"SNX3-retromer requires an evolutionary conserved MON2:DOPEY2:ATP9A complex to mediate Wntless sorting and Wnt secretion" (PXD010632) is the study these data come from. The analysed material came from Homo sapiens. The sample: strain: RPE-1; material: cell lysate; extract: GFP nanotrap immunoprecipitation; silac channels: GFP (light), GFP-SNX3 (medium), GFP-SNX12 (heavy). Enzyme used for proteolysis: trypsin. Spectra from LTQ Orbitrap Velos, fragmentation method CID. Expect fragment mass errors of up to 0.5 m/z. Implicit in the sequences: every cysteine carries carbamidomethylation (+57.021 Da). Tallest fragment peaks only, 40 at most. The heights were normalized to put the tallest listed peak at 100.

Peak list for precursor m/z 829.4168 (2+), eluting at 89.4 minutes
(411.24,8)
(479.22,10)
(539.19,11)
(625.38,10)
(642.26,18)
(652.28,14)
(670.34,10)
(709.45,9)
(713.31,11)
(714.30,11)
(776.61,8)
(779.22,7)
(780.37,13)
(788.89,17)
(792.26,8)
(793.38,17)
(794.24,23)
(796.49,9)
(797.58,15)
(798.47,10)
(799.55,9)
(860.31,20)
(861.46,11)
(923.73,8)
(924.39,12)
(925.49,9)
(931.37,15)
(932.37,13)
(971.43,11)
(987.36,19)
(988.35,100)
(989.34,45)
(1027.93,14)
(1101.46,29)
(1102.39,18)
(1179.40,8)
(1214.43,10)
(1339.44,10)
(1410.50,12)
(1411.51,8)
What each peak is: [(479.22, "y4"), (642.26, "y5"), (713.31, "y6"), (860.31, "y7"), (931.37, "y8"), (988.35, "y9"), (1101.46, "y10"), (1214.43, "y11"), (670.34, "b7"), (1179.40, "b12"), (1339.44, "b13"), (1410.50, "b14"), (971.43, "y9-17"), (539.19, "b6-18"), (652.28, "b7-18"), (780.37, "b9-18"), (861.46, "y7 13C"), (989.34, "y9 13C"), (1102.39, "y10 13C"), (1411.51, "b14 13C")]
Proposed peptide: AGSVELLGAM[+15.9949]AYCAPK[+4.0251] [almost certain, 99%]
Modifications: oxidation on M10 and a SILAC label on K16 | Monoisotopic mass: 1656.8153 Da | Precursor mass error: +2.2 ppm | Explained intensity: 62% | From protein: Stalled ribosome sensor GCN1 (GCN1, Q92616) | Residues: 1515-1530 | Protein's organism: Homo sapiens | Measured neutral mass: 1656.819 Da